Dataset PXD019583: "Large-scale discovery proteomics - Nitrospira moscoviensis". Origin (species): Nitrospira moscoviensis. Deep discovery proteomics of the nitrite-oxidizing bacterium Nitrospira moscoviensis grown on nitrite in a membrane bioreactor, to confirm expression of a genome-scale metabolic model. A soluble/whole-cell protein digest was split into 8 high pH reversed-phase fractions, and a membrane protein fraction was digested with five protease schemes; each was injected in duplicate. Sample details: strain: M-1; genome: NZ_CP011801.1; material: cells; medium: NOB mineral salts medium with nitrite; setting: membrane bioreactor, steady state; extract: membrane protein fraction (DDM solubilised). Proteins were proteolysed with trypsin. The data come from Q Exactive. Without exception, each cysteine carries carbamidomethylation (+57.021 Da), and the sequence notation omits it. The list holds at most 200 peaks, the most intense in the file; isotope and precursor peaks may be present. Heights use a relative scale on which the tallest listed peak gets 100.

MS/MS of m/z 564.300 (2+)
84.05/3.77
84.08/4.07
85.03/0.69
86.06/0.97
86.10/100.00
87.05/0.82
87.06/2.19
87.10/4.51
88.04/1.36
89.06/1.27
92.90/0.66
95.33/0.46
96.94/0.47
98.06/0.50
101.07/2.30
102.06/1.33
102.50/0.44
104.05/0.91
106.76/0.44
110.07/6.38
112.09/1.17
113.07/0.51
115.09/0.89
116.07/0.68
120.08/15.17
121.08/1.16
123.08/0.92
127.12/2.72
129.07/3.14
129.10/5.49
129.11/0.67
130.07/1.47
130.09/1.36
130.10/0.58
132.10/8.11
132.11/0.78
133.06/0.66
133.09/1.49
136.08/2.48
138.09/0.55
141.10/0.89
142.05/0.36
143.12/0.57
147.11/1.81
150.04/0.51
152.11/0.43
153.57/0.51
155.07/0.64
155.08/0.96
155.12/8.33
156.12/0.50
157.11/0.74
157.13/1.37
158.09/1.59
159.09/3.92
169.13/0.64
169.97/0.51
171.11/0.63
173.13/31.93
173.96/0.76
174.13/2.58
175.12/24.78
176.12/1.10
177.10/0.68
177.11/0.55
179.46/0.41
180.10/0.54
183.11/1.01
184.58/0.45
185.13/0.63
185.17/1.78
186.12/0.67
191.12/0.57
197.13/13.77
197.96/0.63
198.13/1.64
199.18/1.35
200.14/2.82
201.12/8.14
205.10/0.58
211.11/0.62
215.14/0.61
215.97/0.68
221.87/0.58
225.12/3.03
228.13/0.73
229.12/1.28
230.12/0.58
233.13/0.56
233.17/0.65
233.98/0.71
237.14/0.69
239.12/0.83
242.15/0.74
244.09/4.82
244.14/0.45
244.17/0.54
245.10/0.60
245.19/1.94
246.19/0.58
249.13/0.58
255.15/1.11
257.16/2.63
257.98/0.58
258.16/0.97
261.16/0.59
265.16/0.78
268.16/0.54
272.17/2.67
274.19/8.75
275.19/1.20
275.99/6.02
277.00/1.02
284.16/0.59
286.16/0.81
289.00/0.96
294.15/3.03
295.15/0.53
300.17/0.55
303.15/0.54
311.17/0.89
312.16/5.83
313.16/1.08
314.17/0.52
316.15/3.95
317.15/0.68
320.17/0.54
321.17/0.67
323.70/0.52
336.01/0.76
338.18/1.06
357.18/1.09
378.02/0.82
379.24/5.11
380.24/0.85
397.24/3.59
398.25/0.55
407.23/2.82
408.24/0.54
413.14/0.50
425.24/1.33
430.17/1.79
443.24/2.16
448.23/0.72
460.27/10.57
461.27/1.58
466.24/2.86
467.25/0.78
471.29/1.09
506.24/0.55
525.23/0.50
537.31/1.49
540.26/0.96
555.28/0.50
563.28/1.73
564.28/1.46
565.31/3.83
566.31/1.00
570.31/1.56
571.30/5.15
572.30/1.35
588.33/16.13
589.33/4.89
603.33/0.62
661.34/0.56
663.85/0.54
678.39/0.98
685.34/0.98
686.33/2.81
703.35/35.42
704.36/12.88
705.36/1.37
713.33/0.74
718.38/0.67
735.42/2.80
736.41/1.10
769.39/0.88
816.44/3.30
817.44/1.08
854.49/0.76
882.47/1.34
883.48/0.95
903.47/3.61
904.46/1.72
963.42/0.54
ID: [-17.0265]-QISIDQWVR
Confidence: 0.99
Chemical formula: C51H78N14O15
Share of listed intensity explained: 68%
Backbone bonds with an ion: 7 of 8
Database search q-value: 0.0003
Neutral mass: 1126.585 Da
Order not shown by the fragments: Q1-I2
Peak assignments:
- 84.05: a1
- 86.10: Imm-L/I
- 87.10: Imm-L/I isotope
- 88.04: Imm-D
- 101.07: Imm-Q
- 112.09: Imm-R-NH3
- 129.11: Imm-R
- 157.11: y1-H2O
- 158.09: y1-NH3
- 159.09: Imm-W
- 173.13: int. IS-CO
- 174.13: int. IS-CO isotope
- 175.12: y1
- 176.12: y1 isotope
- 183.11: int. IS-H2O
- 197.13: a2
- 198.13: a2 isotope
- 201.12: int. IS
- 225.12: b2
- 229.12: int. ID
- 244.09: int. DQ
- 245.10: int. DQ isotope
- 257.16: y2-NH3
- 274.19: y2
- 275.19: y2 isotope
- 284.16: a3
- 286.16: y4-NH3^2+
- 294.15: b3-H2O
- 295.15: b3-H2O isotope
- 312.16: b3
- 313.16: b3 isotope
- 316.15: int. SID
- 317.15: int. SID isotope
- 357.18: int. IDQ
- 397.24: a4
- 398.25: a4 isotope
- 407.23: b4-H2O
- 408.24: b4-H2O isotope
- 425.24: b4
- 430.17: int. DQW
- 443.24: y3-NH3
- 460.27: y3
- 461.27: y3 isotope
- 540.26: b5
- 570.31: y4-H2O
- 571.30: y4-NH3
- 572.30: y4-NH3 isotope
- 588.33: y4
- 589.33: y4 isotope
- 685.34: y5-H2O
- 686.33: y5-NH3
- 703.35: y5
- 704.36: y5 isotope
- 705.36: y5 2nd isotope
- 816.44: y6
- 817.44: y6 isotope
- 903.47: y7